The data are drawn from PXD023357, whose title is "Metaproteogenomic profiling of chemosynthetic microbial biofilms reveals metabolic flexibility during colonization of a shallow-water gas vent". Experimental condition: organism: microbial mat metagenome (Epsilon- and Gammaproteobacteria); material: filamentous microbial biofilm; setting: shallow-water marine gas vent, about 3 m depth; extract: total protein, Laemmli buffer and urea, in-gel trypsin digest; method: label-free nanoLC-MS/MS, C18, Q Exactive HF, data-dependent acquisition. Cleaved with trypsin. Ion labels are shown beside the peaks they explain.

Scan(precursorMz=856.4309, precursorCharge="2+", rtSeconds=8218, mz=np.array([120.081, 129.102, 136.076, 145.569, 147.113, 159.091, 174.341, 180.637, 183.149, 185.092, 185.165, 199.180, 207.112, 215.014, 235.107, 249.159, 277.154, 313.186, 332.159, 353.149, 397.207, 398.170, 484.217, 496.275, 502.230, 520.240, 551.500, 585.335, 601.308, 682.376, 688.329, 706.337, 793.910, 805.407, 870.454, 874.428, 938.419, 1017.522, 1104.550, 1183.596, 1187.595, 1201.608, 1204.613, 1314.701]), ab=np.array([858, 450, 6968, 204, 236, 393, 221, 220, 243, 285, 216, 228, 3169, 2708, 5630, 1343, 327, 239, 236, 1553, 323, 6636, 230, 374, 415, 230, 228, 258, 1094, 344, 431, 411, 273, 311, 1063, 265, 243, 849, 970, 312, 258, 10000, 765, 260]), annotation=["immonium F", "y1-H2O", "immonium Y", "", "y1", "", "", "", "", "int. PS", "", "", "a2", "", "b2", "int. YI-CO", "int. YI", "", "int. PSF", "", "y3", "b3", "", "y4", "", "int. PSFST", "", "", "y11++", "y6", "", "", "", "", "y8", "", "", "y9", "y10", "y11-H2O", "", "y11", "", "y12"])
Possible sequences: {"SFYIPSFSTSVVSYK": "very high, 99%"}
PTMs: none
Elemental formula: C82H118N16O24
Theoretical neutral mass: 1710.8505 Da
Neutral mass: 1710.847 Da